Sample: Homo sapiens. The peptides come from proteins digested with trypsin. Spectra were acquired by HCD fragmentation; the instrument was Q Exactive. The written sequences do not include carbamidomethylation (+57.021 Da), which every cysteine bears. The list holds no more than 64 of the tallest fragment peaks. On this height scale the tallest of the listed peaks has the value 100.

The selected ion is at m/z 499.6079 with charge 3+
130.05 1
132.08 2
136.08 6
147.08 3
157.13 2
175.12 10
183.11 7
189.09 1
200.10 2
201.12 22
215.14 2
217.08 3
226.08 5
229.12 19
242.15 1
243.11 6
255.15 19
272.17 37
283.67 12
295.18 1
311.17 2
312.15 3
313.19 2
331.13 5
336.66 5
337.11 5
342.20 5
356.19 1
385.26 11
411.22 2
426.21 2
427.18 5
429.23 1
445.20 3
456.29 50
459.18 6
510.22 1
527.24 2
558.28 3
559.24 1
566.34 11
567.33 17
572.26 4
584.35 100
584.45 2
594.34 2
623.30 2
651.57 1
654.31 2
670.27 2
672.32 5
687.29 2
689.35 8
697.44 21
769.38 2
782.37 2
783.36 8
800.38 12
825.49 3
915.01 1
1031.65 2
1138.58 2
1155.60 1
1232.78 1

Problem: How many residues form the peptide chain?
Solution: Residues: 13.

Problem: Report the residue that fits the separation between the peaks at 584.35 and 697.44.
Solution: gap=113.09; residue=leucine or isoleucine (L/I); residue mass=113.08

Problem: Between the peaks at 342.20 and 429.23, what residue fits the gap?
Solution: It works out to 87.03, which fits serine (S) (residue mass 87.03).

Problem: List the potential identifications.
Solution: LDLSENQIQAIPR
Chance of being right: 99%

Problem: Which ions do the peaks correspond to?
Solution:
175.12	y(1)
189.09	int SE-28
200.10	int QA
201.12	a(2)
217.08	int SE
229.12	b(2)
242.15	int QI
243.11	int NQ
255.15	y(2)-17
272.17	y(2)
313.19	int IQA
331.13	int SEN
342.20	b(3)
356.19	int NQI
385.26	y(3)
411.22	b(4)-18
429.23	b(4)
445.20	int DLSE
456.29	y(4)
459.18	int SENQ
558.28	b(5)
567.33	y(5)-17
584.35	y(5)
654.31	b(6)-18
672.32	b(6)
697.44	y(6)
782.37	b(7)-18
783.36	b(7)-17
800.38	b(7)
825.49	y(7)
1138.58	y(10)-17
1155.60	y(10)